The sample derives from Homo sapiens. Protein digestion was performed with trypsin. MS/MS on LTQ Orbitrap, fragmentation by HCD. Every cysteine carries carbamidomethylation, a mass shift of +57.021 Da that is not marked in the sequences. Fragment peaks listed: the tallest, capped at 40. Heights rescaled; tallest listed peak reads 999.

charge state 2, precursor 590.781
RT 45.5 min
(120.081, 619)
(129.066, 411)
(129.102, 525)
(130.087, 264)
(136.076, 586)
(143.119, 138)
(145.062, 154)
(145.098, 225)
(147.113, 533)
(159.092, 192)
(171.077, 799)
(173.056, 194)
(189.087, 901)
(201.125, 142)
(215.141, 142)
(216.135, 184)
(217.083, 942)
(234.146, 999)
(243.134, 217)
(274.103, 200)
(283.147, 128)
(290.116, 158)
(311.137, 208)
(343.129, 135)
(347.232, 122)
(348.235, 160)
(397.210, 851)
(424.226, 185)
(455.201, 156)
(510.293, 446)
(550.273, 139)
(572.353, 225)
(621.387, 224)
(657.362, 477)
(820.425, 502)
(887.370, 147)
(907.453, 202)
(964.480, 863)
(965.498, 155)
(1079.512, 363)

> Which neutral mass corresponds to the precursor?
Mass (neutral) 1179.547 Da, computed as (m/z − 1.00728) × 2.

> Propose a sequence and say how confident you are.
TDGSYFLYSK, 99%

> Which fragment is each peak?
imm F (120.081); y1-H2O (129.102); y1-NH3 (130.087); imm Y (136.076); int. GS (145.062); y1 (147.113); int. DG (173.056); a2 (189.087); y2-H2O (216.135); b2 (217.083); y2 (234.146); b3 (274.103); int. YF-CO (283.147); int. YF (311.137); b4-H2O (343.129); y3 (397.210); int. YFL (424.226); y4 (510.293); y5 (657.362); y6 (820.425); y7 (907.453); y8 (964.480); y9 (1079.512)

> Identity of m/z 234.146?
The ion y2 accounts for m/z 234.146: the last 2 residues (SK), charge 1+.

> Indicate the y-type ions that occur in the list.
y1, y2, y3, y4, y5, y6, y7, y8 and y9.

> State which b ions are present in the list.
b2 and b3.

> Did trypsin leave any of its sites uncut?
No.